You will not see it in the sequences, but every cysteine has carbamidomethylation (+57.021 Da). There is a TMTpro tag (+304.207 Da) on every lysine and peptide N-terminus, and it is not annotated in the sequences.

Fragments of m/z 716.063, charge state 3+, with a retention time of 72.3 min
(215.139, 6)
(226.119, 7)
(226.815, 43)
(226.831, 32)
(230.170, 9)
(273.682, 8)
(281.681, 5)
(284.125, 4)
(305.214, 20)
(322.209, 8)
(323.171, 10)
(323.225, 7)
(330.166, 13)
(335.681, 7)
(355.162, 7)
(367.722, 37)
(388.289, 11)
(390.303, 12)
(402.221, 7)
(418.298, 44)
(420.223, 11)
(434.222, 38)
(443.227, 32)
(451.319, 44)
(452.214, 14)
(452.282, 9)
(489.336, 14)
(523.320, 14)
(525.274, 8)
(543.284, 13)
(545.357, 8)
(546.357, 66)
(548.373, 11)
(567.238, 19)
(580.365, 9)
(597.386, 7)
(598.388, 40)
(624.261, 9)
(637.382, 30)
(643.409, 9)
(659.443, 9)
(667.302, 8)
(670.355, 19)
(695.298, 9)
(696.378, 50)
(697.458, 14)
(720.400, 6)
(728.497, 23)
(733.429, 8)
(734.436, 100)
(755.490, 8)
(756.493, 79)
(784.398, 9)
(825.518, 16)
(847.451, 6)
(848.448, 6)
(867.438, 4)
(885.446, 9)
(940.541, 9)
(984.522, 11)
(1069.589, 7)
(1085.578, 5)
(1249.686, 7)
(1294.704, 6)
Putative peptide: FAM[Oxidation]NTVTLDVPGEK
Reliability: 99%
Mods: oxidation on M3; Calculated mass: 2145.1637 Da; Intensity explained: 30%; Bond coverage: 10 of 13; Source protein: Uncharacterized protein (Bd0498, Q6MQH0); Location: 372-385; Species: Bdellovibrio bacteriovorus; Measured neutral mass: 2145.167 Da
Fragment assignments: 451.319 [y1 +K], 580.365 [y2 +E], 637.382 [y3 +G], 734.436 [y4 +P], 367.722 [y4(2+)], 452.282 [b1 +F], 523.320 [b2 +A], 670.355 [b3 +M[Oxidation]], 784.398 [b4 +N], 885.446 [b5 +T], 984.522 [b6 +V], 281.681 [y2-18(2+)], 720.400 [b4-64], 867.438 [b5-18], 284.125 [internal PGE], 330.166 [internal TLD], 305.214 [whole tag]
Another precursor seems to contribute: IQPLPPQEDGAVFK, charge 3, m/z 716.42; its peaks: 546.357 [b2], 598.388 [y2], 643.409 [b3], 697.458 [y3], 756.493 [b4], 825.518 [y5], 940.541 [y6], 1069.589 [y7], 1294.704 [y9]

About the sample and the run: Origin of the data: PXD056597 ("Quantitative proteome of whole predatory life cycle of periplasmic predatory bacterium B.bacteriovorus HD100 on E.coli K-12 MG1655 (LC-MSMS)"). The sample was prepared from Bdellovibrio bacteriovorus HD100. Sample conditions: strain: HD100 and K-12 MG1655; material: cell pellet; genotype: wild type; medium: Ca/HEPES buffer. Digestion was done with trypsin. MS used: Orbitrap Fusion Lumos.